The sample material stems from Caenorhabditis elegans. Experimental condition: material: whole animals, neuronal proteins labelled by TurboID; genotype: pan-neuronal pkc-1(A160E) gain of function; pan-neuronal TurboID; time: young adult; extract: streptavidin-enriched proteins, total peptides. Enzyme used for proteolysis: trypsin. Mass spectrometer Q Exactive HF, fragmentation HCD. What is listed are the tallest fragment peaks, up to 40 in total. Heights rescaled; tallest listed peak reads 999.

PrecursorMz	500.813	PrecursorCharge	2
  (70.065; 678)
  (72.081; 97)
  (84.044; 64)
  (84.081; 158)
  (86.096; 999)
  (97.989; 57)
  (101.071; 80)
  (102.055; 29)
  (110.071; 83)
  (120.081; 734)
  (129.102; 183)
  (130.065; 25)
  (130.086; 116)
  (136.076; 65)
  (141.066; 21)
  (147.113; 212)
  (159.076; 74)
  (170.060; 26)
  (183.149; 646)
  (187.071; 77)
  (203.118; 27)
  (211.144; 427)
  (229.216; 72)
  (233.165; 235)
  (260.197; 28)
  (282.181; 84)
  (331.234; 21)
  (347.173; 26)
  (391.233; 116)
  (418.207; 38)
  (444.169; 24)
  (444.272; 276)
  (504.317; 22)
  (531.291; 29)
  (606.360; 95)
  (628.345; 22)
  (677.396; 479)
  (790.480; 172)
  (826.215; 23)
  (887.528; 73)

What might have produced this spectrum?
* IPIAAGFAIK, very strong, 99%

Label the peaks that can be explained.
70.065 [P immonium]; 84.081 [K-NH3 immonium]; 86.096 [L/I immonium]; 120.081 [F immonium]; 129.102 [y1-H2O]; 130.086 [y1-NH3]; 147.113 [y1]; 183.149 [a2]; 211.144 [b2]; 260.197 [y2]; 282.181 [PIA internal]; 331.234 [y3]; 347.173 [AAGF internal]; 444.272 [y9^2+]; 606.360 [y6]; 677.396 [y7]; 790.480 [y8]; 887.528 [y9]

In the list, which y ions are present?
y1, y2, y3, y6, y7, y8 and y9.

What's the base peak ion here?
The peak at m/z 86.096 is L/I immonium: the immonium ion of leucine or isoleucine.

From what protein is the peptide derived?
Nuclear migration protein nudC (nud-1, G5EE74), residues 174 to 183.